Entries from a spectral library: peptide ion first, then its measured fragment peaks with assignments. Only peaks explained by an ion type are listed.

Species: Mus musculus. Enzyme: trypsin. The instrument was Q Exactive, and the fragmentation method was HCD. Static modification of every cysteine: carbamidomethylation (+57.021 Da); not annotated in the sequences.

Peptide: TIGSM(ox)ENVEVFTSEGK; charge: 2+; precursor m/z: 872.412
187.144  100 a2; 204.134  9 y2; 215.139  32 b2; 420.208  24 y4
521.256  24 y5; 668.323  46 y6; 765.347  6 y14(2+); 767.386  26 y7
863.394  7 p-H2O(2+); 896.428  45 y8; 995.506  12 y9; 1109.547  20 y10
1238.592  33 y11; 1529.672  32 y14
Confidence: 99%

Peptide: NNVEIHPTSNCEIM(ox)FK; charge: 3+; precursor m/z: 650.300
147.112  8 y1; 212.066  32 b2-NH3; 229.093  68 b2; 277.155  22 y2-NH3
328.161  13 b3; 380.192  30 int. EIH; 441.216  11 y3; 479.259  14 int. VEIH
554.301  34 y4; 621.781  22 y10(2+); 644.630  11 p-NH3(3+); 683.341  14 y5
690.306  43 y11(2+); 802.366  21 y13-H2O(2+); 802.863  27 y13-NH3(2+); 811.374  42 y13(2+)
828.907  9 y14-CH4SO(2+); 829.401  12 y14-CH4SO(2+)+i; 843.371  10 y6; 860.897  50 y14(2+)
909.414  9 y15-NH3(2+); 1178.541  27 y10-CH4SO; 1242.552  100 y10
Confidence: 99%

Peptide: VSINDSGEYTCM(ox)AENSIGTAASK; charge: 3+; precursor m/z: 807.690
173.128  10 int. SI-CO; 187.108  22 b2; 201.122  8 int. SI; 228.133  7 int. IN
234.144  38 y2; 282.182  22 b3-H2O; 305.181  33 y3; 308.072  10 int. CM(ox)
376.219  26 y4; 414.232  9 b4; 477.268  9 y5; 529.255  10 b5
534.287  100 y6; 598.282  9 y12(2+); 647.369  34 y7; 669.789  8 y13-NH3(2+)
678.296  26 y13(2+); 728.824  7 y14(2+); 734.408  41 y8; 785.331  8 b8-NH3
802.355  22 b8; 848.448  74 y9; 965.416  9 b9; 977.492  64 y10
1048.524  62 y11
Confidence: 99%

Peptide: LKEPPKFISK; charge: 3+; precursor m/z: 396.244
84.045  2 E-H2O immonium; 84.081  32 K-NH3 immonium; 86.097  67 L/I immonium; 101.108  2 K immonium
102.055  1 E immonium; 120.081  7 F immonium; 129.102  100 y1-H2O; 130.086  7 y1-NH3
147.113  12 y1; 216.135  5 y2-H2O; 225.160  3 b2-NH3; 226.155  7 int. PK
234.145  16 y2; 240.134  14 int. KE-H2O; 242.186  7 b2; 247.652  2 y4(2+)
258.145  2 int. KE; 323.206  6 int. PPK; 347.227  6 y3; 358.549  3 y9(3+)
360.227  4 y6(2+); 371.227  7 b3; 390.243  2 p-H2O(3+); 390.572  4 p-NH3(3+)
399.748  2 y7-H2O(2+); 408.752  31 y7(2+); 464.268  33 y8-H2O(2+); 473.275  4 y8(2+)
494.296  12 y4; 537.320  14 y9(2+); 622.393  3 y5; 670.394  2 int. PPKFIS
719.445  10 y6; 816.496  22 y7; 927.523  4 y8-H2O
Confidence: 99%